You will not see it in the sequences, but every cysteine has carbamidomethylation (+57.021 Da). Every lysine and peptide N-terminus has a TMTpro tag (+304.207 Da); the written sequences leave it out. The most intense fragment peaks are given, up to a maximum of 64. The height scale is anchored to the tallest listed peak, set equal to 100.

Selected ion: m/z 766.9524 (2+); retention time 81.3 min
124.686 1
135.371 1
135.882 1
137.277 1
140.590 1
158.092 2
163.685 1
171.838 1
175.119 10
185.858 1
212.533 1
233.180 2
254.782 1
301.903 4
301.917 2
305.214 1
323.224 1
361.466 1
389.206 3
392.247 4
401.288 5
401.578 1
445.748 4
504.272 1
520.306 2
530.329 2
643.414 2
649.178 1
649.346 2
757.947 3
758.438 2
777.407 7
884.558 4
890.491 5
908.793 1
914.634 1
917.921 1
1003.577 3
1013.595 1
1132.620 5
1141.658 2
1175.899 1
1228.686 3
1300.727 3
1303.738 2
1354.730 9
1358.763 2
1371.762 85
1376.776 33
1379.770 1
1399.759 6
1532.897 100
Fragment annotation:
- y1, 175.119
- y3, 401.288
- y4, 530.329
- y5, 643.414
- y7, 884.558
- y8, 1013.595
- y9, 1141.658
- b1, 392.247
- b2, 520.306
- b3, 649.346
- b4, 777.407
- b5, 890.491
- b6, 1003.577
- b7, 1132.620
- y1-17, 158.092
- parent-18^2+, 757.947
- parent-17^2+, 758.438
- parent, 1532.897
- intact tag, 305.214
Top candidate: SQEQILEILR
Est. probability: 99%
Also possible: none close
Calculated mass: 1531.8894 Da; Intensity explained: 47%; Bonds covered: 8 of 9; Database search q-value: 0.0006; Neutral mass: 1531.890 Da; Order not fixed by the main ion series: none

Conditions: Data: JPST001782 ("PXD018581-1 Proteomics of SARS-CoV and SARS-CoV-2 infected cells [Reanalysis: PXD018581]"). Recorded for this sample: organism: Homo sapiens; strain: H1299; material: cells. enzyme=trypsin. Data were collected on Q Exactive HF-X.